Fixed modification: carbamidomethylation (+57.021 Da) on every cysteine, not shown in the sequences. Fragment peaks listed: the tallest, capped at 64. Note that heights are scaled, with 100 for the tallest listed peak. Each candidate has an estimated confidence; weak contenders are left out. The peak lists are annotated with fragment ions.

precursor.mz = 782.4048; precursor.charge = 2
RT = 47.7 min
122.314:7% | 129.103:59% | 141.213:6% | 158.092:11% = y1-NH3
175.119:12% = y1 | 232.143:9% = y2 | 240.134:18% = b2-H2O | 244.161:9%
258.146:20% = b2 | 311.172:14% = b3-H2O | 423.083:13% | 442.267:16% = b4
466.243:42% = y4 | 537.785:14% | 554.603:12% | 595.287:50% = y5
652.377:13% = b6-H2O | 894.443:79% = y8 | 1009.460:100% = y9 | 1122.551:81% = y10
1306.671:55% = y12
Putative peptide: KEALIDLGEEFSGR (high, 99%)
PTMs: none
Elemental formula: C68H110N18O24
Calculated mass: 1562.7940 Da
Bonds covered: 8 of 13
Precursor neutral mass: 1562.795 Da

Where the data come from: Sample from Homo sapiens. The peptide ions were fragmented by HCD.